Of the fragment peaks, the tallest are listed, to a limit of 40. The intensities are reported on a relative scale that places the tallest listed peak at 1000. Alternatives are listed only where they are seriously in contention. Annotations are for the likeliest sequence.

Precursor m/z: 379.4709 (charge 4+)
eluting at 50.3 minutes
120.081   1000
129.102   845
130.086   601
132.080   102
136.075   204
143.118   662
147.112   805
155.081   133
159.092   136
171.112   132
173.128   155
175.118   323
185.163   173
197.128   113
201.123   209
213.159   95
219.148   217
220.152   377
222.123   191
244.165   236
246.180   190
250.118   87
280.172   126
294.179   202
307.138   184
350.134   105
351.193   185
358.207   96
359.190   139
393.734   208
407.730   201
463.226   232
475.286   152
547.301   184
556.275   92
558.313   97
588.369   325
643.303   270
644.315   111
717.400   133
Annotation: 147.112 y1 | 246.180 y2 | 244.165 y4++ | 547.301 b4 | 407.730 b7++ | 129.102 y1-H2O | 130.086 y1-NH3 | 120.081 F immonium
Interpretation: RFKDPGLVDQLVK
Confidence: 99%
Modified residues: none | Chemical formula: C69H115N19O19 | Monoisotopic mass: 1513.8617 Da | Mass error: -4.7 ppm | Explained intensity: 41% | Bond coverage: 5 of 12 | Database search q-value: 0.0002 | Source protein: Serine--tRNA ligase, cytoplasmic (Sars1, P26638) | Neutral mass: 1513.854 Da | Residues whose order the peaks leave open: R1-D4, P5-L7, V8-D9, Q10-L11

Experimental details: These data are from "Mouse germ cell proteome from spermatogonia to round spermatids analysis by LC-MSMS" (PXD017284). The analysed material came from Mus musculus. Sample conditions: material: male germ cells; fraction: fraction 4. The protease used was trypsin. Instrument and fragmentation method: Q Exactive HF, HCD.